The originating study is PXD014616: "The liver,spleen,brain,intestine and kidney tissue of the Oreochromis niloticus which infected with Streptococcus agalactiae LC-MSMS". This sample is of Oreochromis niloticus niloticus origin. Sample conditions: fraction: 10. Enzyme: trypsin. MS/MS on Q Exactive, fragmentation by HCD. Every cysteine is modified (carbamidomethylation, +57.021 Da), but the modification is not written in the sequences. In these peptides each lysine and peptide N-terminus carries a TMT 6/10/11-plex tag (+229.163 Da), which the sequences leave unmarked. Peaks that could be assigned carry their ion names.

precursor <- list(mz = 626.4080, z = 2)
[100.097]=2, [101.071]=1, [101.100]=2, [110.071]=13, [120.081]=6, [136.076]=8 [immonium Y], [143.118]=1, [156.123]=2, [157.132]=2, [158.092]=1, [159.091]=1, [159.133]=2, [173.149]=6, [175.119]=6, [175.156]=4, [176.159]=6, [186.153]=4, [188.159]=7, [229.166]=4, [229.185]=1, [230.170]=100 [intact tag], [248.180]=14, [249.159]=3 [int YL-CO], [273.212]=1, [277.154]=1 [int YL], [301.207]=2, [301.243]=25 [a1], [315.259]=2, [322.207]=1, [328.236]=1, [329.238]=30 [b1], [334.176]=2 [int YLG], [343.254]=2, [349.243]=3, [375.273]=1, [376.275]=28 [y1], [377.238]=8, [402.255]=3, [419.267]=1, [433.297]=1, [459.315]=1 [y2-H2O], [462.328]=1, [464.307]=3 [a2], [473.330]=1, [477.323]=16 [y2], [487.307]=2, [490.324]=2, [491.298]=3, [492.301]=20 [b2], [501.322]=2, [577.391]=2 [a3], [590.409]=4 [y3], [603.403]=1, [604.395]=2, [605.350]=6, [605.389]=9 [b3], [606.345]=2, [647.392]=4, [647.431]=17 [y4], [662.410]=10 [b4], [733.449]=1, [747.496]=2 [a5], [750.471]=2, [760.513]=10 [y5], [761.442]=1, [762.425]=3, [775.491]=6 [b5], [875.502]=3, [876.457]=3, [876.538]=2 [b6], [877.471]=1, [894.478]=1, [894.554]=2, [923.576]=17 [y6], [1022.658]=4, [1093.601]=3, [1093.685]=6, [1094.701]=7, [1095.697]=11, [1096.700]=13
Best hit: VYLGITK, probability 0.99
Chemical formula: C54[13C]8H104N10[15N]2O14
Precursor error: +0.8 ppm
Explained intensity: 61%
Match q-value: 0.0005
Source protein: Haptoglobin (hp, A0A669F994)
Taxon: Oreochromis niloticus